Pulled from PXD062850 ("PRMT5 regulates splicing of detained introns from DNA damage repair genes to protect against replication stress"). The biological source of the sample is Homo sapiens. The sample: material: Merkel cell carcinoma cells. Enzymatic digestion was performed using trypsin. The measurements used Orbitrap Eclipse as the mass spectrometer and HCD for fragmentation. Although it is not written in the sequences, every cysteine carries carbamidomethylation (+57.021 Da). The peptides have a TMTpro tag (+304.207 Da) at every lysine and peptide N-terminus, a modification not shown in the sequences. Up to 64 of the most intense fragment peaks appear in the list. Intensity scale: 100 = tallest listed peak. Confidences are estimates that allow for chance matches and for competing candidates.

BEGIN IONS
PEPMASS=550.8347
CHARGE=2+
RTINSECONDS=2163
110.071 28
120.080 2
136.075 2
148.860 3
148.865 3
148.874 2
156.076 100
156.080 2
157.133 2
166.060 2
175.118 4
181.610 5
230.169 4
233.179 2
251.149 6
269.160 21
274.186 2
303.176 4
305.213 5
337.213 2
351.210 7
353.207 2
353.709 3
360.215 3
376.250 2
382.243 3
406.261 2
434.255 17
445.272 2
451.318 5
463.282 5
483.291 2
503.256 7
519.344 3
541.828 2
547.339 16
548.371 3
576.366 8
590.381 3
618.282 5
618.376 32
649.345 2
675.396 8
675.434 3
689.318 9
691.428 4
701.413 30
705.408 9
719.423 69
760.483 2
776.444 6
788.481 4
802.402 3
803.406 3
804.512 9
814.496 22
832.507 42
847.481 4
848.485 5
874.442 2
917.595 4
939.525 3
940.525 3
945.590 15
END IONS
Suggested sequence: ELATLLH
How sure: confident, 99%
Chemical formula: C44[13C]7H86N10[15N]2O14
Bonds covered: 6 of 6
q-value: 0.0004
From protein: Non-homologous end-joining factor 1 (NHEJ1, Q9H9Q4)
Organism: Homo sapiens
Termini: one end was not made by the enzyme
Residues whose order the peaks leave open: none
Assignments: 110.071: immonium H | 156.076: y1 | 251.149: y2-H2O | 269.160: y2 | 305.213: cleaved tag | 382.243: y3 | 406.261: a1 | 434.255: b1 | 483.291: y4 | 519.344: a2 | 541.828: parent-H2O^2+ | 547.339: b2 | 590.381: a3 | 618.376: b3 | 691.428: a4 | 701.413: b4-H2O | 719.423: b4 | 804.512: a5 | 814.496: b5-H2O | 832.507: b5 | 917.595: a6 | 945.590: b6